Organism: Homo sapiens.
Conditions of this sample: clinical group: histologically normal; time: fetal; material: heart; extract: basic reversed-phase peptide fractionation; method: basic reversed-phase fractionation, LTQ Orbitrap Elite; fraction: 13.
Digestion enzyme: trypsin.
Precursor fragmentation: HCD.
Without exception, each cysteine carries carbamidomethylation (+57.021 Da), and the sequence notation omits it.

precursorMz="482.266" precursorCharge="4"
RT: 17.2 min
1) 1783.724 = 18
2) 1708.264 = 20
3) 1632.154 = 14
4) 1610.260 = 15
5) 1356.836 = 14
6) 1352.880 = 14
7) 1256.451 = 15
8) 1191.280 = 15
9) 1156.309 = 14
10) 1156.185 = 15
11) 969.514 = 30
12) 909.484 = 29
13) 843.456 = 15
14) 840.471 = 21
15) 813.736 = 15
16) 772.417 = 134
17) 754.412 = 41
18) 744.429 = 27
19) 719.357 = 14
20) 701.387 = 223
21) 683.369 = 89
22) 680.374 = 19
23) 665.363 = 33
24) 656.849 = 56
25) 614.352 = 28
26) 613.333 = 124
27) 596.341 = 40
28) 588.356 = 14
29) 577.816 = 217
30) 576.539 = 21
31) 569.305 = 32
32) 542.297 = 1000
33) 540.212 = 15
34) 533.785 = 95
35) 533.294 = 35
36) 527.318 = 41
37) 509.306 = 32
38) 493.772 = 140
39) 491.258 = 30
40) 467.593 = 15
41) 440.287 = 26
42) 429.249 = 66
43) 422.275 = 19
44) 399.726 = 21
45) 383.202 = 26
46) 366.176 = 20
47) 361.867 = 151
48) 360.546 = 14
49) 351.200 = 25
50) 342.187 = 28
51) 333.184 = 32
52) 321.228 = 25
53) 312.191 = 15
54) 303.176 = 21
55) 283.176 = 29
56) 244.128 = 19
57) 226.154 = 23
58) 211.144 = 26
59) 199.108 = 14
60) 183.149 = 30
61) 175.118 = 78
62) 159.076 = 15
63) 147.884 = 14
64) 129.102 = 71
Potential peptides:
- KPLTSSSAAPQ[+0.9840]RPISTQR, very high, 99%
Share of listed intensity explained: 83% | Protein: Microtubule-associated protein RP/EB family member 1 (MAPRE1, Q15691) | Precursor neutral mass: 1925.035 Da | Order not fixed by the main ion series: K1-P2, L3-T4, P13-I14, S15-T16
Ion assignments:
| m/z | ion |
|---|---|
| 159.076 | int. SA |
| 175.118 | y1 |
| 183.149 | int. PL-CO |
| 211.144 | int. PL |
| 226.154 | b2 |
| 303.176 | y2 |
| 312.191 | int. PLT |
| 321.228 | b3-H2O |
| 342.187 | b7-H2O 2+ |
| 361.867 | y9 3+ |
| 383.202 | int. PQ[+0.9840]R |
| 422.275 | b4-H2O |
| 429.249 | y7 2+ |
| 440.287 | b4 |
| 491.258 | y4 |
| 493.772 | y8 2+ |
| 509.306 | b5-H2O |
| 527.318 | b5 |
| 533.294 | y9-H2O 2+ |
| 533.785 | y9-NH3 2+ |
| 542.297 | y9 2+ |
| 569.305 | y10-NH3 2+ |
| 577.816 | y10 2+ |
| 596.341 | b6-H2O |
| 613.333 | b12 2+ |
| 614.352 | b6 |
| 656.849 | y12 2+ |
| 680.374 | int. PQ[+0.9840]RPIS |
| 683.369 | b7-H2O |
| 701.387 | b7 |
| 754.412 | b8-H2O |
| 772.417 | b8 |
| 840.471 | y7-NH3 |
| 843.456 | b9 |
| 969.514 | y8-NH3 |